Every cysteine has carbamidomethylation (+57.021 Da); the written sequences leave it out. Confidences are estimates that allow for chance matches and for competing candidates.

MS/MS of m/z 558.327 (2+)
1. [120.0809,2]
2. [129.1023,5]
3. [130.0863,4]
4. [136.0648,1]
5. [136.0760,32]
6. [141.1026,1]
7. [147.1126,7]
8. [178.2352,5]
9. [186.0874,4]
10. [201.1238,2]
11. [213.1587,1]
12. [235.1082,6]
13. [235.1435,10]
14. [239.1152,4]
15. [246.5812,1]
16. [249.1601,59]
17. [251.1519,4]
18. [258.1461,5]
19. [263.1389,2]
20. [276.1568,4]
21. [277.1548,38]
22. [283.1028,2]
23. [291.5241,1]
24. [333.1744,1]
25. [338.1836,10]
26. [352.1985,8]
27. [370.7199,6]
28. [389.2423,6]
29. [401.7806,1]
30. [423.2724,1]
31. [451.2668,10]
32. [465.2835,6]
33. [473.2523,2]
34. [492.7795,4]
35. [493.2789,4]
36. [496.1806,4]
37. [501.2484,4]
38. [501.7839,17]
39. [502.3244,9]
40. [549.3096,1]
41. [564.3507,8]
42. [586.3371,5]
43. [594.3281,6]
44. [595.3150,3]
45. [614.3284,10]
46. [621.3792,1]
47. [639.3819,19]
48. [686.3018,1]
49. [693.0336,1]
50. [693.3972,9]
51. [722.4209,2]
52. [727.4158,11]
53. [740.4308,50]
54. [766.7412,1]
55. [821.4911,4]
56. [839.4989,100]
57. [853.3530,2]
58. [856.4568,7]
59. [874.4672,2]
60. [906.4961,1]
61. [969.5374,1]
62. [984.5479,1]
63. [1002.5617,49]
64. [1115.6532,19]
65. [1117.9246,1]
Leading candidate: IYVTHLLEK (99%)
PTMs: none | Chemical formula: C53H86N12O14 | Theoretical neutral mass: 1114.6386 Da | Share of listed intensity explained: 87% | Taxon: Trichoplusia ni | Observed mass: 1114.639 Da
Peak labels:
  129.1023 y1-H2O
  130.0863 y1-NH3
  136.0760 Imm-Y
  147.1126 y1
  201.1238 internal VT
  235.1435 internal YV-CO
  239.1152 internal TH
  249.1601 a2
  251.1519 internal HL
  258.1461 y2-H2O
  263.1389 internal YV
  276.1568 y2
  277.1548 b2
  338.1836 internal VTH
  352.1985 internal THL
  370.7199 y6^2
  389.2423 y3
  451.2668 internal VTHL
  465.2835 internal THLL
  492.7795 y8-H2O^2
  493.2789 internal HLLE
  501.2484 internal YVTH
  501.7839 y8^2
  502.3244 y4
  586.3371 a5
  614.3284 b5
  621.3792 y5-H2O
  639.3819 y5
  722.4209 y6-H2O
  727.4158 b6
  740.4308 y6
  821.4911 y7-H2O
  839.4989 y7
  969.5374 b8
  984.5479 y8-H2O
  1002.5617 y8
  1115.6532 prec

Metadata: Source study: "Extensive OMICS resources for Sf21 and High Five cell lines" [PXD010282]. The study's record names Spodoptera frugiperda and Trichoplusia ni. Sample conditions: strain: High Five; material: cells; extract: tryptic peptides, high pH reversed-phase prefractionated; method: MaxQuant Andromeda peak list, HCD FTMS. Peptides were generated by digestion with trypsin. Multiply charged fragments may be listed at their singly charged m/z, since the data were charge-deconvoluted.